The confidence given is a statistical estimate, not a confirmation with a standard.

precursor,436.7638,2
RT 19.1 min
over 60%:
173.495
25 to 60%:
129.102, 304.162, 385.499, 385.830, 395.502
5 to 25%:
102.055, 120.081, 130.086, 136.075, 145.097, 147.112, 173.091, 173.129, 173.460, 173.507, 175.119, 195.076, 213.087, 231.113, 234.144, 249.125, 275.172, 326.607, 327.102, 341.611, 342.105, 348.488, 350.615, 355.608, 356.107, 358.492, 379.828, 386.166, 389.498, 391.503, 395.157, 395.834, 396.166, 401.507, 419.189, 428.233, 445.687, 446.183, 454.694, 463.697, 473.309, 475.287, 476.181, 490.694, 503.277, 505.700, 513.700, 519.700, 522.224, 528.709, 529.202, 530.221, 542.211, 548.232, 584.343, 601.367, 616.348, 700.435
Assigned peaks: 147.112 (y1 +K); 275.172 (y3 +AG); 473.309 (y5 +VV); 601.367 (y6 +Q); 700.435 (y7 +V); 173.091 (b2 +AT); 129.102 (y1-18); 130.086 (y1-17); 584.343 (y6-17); 145.097 (a2)
Top candidate: ATVQVVAGK [90%]
Molecular formula: C38H69N11O12; Precursor error: +0.4 ppm; Intensity explained: 14%; Observed mass: 871.513 Da; Residues the ladder does not order: A1-T2, A7-G8

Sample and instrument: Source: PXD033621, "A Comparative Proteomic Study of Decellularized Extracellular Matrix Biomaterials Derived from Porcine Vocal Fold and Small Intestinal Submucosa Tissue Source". The material is from Sus scrofa. Sample details: material: vocal fold; treatment: native (not decellularized). The digest was prepared with trypsin. Measurements were performed with Orbitrap Fusion as the instrument.